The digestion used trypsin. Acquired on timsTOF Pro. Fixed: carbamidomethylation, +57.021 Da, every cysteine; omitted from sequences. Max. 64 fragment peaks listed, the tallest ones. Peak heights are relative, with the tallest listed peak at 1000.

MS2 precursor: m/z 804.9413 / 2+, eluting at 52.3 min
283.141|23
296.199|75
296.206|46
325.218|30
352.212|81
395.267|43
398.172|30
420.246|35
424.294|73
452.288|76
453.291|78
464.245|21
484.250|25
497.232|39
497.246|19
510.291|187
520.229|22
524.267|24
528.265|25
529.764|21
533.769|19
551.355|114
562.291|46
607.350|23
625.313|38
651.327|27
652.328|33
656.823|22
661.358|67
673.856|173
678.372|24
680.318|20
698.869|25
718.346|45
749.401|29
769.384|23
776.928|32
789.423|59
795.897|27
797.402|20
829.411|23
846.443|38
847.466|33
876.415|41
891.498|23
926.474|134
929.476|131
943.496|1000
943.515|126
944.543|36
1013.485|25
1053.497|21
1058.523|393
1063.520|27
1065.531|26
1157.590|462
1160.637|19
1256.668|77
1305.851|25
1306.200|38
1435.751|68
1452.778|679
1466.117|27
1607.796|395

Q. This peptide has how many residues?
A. Residues: 16.

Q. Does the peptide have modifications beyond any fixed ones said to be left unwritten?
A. None to report.

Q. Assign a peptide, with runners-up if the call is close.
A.
#1 GVPVVVDPGQVQASTR [99%]

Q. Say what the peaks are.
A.
943.496: y9
1452.778: y14
1157.590: y11
1058.523: y10
510.291: int(PVVVD)
926.474: y9-NH3
551.355: b6
1256.668: y12
452.288: b5
296.199: int(VPV)
424.294: a5
1435.751: y14-NH3
661.358: y6
789.423: y7
562.291: y5
395.267: int(VPVV)
846.443: y8
678.372: y13 2+
283.141: int(PGQ)
829.411: y8-NH3
529.764: y10 2+

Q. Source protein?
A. Uncharacterized protein (LOC116042790, A0A8C9WZR1, Sander lucioperca), residues 389 to 404.

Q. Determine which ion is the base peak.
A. The annotation at m/z 943.496 is y9, which stands for the last 9 residues (PGQVQASTR), charge 1+.